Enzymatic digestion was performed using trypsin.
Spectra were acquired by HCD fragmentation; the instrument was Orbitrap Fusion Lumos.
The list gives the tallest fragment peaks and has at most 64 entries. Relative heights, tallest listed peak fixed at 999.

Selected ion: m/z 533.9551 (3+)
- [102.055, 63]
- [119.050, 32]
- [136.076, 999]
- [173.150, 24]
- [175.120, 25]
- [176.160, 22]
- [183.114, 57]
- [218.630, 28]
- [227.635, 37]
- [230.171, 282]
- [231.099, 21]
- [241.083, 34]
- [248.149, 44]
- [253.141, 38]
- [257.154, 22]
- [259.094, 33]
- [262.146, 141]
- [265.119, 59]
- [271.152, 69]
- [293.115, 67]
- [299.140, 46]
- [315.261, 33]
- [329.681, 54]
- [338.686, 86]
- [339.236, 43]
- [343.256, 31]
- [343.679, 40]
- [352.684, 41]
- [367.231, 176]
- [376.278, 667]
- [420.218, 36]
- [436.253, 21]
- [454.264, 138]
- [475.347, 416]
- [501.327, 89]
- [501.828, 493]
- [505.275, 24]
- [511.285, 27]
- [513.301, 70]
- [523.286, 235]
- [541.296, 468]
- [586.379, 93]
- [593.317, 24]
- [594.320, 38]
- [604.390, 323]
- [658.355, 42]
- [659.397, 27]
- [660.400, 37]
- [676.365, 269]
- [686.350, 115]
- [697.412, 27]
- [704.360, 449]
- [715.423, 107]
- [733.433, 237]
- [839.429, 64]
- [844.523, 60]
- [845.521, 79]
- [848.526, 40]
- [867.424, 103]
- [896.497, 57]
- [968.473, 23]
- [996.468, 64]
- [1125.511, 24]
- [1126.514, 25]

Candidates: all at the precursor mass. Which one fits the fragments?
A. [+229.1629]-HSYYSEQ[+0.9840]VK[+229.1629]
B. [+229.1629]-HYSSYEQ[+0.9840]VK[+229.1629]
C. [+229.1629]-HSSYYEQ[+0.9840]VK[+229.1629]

Answer: C ([+229.1629]-HSSYYEQ[+0.9840]VK[+229.1629]). The counts of b and y ions that match are 10 for A, 11 for B and 15 for C.

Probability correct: 99%
Fragment matches: {"imm E": 102.055, "imm Y": 136.076, "b2-H2O++": 218.630, "b2++": 227.635, "intact tag": 230.171, "int. EQ[+0.9840]-CO": 231.099, "int. EQ[+0.9840]-H2O": 241.083, "int. EQ[+0.9840]": 259.094, "b3-H2O++": 262.146, "int. YE-CO": 265.119, "b3++": 271.152, "int. YE": 293.115, "a1": 339.236, "b4-H2O++": 343.679, "b4++": 352.684, "b1": 367.231, "y1": 376.278, "b2-H2O": 436.253, "b2": 454.264, "y2": 475.347, "a3": 513.301, "b3-H2O": 523.286, "b3": 541.296, "y3-H2O": 586.379, "y3": 604.390, "a4": 676.365, "b4-H2O": 686.350, "b4": 704.360, "y4-H2O": 715.423, "y4": 733.433, "a5": 839.429, "b5": 867.424, "y5": 896.497, "a6": 968.473, "b6": 996.468, "b7": 1125.511, "b7 iso1": 1126.514}